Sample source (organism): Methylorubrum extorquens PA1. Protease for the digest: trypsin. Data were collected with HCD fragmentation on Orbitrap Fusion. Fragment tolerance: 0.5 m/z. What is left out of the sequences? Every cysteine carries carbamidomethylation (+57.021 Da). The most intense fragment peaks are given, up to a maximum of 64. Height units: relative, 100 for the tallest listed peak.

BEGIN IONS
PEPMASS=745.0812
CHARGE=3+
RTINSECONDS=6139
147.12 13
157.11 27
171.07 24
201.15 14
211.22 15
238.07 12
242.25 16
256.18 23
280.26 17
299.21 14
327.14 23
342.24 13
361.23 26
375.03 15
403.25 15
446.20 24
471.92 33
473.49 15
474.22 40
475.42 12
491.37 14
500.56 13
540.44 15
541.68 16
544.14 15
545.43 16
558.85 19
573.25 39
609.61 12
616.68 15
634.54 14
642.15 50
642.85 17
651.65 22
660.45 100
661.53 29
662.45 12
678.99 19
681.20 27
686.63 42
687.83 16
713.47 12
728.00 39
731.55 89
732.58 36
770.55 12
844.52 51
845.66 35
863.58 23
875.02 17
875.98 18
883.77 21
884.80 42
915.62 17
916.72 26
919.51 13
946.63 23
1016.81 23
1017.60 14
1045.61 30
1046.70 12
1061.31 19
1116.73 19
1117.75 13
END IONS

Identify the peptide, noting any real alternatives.
1) VGVAFVGMGGAVATTAIAGIETIK | very strong, 99%

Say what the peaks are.
147.12 (y1), 361.23 (y3), 660.45 (y6), 731.55 (y7), 844.52 (y8), 915.62 (y9), 1016.81 (y10), 157.11 (b2), 256.18 (b3), 327.14 (b4), 474.22 (b5), 573.25 (b6), 946.63 (b11), 1045.61 (b12), 1116.73 (b13), 558.85 (b13^2+), 609.61 (b14^2+), 242.25 (y2-H2O), 713.47 (y7-H2O), 686.63 (b16-H2O^2+), 863.58 (b20-H2O^2+), 661.53 (y6 M+1), 732.58 (y7 M+1), 845.66 (y8 M+1), 1046.70 (b12 M+1)

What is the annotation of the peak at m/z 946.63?
m/z 946.63 = b11; the first 11 residues (VGVAFVGMGGA), charge 1+.